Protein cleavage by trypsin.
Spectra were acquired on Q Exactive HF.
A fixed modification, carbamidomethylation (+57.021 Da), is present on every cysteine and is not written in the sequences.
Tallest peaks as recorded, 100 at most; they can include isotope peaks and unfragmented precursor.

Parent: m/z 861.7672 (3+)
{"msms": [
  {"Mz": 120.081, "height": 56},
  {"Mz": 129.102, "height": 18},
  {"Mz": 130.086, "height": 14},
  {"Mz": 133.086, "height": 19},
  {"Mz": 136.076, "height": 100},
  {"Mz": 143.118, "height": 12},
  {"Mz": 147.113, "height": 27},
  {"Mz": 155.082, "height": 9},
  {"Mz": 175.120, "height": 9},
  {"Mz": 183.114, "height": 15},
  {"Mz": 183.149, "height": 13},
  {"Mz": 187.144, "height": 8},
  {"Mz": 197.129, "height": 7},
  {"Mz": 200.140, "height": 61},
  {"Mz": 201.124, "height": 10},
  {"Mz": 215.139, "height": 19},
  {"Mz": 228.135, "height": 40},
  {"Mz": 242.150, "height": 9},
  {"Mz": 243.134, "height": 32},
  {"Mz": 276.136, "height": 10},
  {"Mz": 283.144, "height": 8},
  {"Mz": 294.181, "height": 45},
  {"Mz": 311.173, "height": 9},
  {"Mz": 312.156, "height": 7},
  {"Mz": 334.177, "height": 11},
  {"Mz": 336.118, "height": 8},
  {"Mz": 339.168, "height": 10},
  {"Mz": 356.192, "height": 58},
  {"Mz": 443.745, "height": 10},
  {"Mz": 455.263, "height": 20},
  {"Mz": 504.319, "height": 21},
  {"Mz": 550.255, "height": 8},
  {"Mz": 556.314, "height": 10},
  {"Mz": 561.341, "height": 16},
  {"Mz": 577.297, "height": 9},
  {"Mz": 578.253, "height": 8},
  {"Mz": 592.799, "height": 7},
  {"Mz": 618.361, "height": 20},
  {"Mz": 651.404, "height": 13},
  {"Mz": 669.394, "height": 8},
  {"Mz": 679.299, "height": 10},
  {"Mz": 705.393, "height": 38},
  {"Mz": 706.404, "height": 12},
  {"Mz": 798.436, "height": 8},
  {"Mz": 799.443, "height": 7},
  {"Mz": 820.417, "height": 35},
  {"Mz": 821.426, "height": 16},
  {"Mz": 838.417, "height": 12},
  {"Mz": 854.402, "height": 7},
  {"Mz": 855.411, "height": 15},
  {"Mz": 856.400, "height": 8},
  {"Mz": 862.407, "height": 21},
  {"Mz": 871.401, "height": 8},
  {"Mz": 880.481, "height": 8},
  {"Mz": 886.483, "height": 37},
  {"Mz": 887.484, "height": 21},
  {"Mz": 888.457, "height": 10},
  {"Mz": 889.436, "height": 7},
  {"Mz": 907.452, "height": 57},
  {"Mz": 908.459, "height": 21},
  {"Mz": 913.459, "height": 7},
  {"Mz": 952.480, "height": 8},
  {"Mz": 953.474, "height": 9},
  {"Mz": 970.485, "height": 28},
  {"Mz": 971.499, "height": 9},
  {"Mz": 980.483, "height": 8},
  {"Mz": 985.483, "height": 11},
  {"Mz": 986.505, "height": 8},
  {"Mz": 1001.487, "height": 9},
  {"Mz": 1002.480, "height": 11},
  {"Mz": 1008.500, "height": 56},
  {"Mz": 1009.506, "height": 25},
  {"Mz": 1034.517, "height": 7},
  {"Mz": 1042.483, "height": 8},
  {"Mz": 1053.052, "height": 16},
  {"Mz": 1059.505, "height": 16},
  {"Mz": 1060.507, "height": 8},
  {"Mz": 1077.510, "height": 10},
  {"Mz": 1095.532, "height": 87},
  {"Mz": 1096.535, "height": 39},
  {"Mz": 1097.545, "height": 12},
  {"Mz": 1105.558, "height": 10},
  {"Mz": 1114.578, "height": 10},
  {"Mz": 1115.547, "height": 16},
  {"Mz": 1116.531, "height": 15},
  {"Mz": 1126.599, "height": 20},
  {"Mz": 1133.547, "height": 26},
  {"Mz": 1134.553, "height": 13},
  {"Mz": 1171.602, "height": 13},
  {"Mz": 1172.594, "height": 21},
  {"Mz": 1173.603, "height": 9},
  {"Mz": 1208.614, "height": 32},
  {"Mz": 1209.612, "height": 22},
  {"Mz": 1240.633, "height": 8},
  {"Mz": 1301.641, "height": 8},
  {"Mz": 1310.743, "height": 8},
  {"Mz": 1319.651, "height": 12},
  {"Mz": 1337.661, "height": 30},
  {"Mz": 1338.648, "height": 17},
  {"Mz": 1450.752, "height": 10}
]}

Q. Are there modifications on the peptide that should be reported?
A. No reportable modification.

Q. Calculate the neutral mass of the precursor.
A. (m/z − 1.00728) × 3 = 2582.280 Da.

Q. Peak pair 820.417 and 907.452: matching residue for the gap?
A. Peak-to-peak difference 87.035; matches serine (S), residue mass 87.032.

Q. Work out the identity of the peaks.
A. 147.113 (y1+ +K), 294.181 (y2+ +F), 504.319 (y4+ +PI), 561.341 (y5+ +G), 618.361 (y6+ +G), 705.393 (y7+ +S), 820.417 (y8+ +D), 907.452 (y9+ +S), 1008.500 (y10+ +T), 1095.532 (y11+ +S), 1208.614 (y12+ +L), 1337.661 (y13+ +E), 1450.752 (y14+ +I), 228.135 (b2+ +NL), 356.192 (b3+ +Q), 455.263 (b4+ +V), 556.314 (b5+ +T), 669.394 (b6+ +L), 798.436 (b7+ +E), 913.459 (b8+ +D), 970.485 (b9+ +G), 1133.547 (b10+ +Y), 129.102 (y1-H2O+), 130.086 (y1-NH3+), 889.436 (y9-H2O+), 1077.510 (y11-H2O+), 1319.651 (y13-H2O+), 1105.558 (y21-H2O++), 339.168 (b3-NH3+), 952.480 (b9-H2O+), 1115.547 (b10-H2O+), 1116.531 (b10-NH3+), 200.140 (a2+), 155.082 (internal GP), 183.114 (internal VT-H2O), 187.144 (internal TL-CO), 197.129 (internal TL-H2O), 201.124 (internal VT), 215.139 (internal TL), 242.150 (internal LQ), 243.134 (internal LE), 334.177 (internal GYI), 336.118 (internal DGY), 120.081 (Imm-F), 136.076 (Imm-Y), 799.443 (b7+ M+1), 821.426 (y8+ M+1), 908.459 (y9+ M+1), 1009.506 (y10+ M+1), 1096.535 (y11+ M+1), 1097.545 (y11+ M+2), 1134.553 (b10+ M+1), 1209.612 (y12+ M+1)

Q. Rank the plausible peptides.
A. NLQVTLEDGYIELSTSDSGGPIFK
Posterior probability: 99%

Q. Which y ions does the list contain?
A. y1, y2, y4, y5, y6, y7, y8, y9, y10, y11, y12, y13 and y14.

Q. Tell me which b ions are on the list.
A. b2, b3, b4, b5, b6, b7, b8, b9 and b10.

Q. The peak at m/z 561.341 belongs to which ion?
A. It is y5+ at m/z 561.341: the last 5 residues (GPIFK), charge 1+.

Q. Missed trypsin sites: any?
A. No missed cleavages.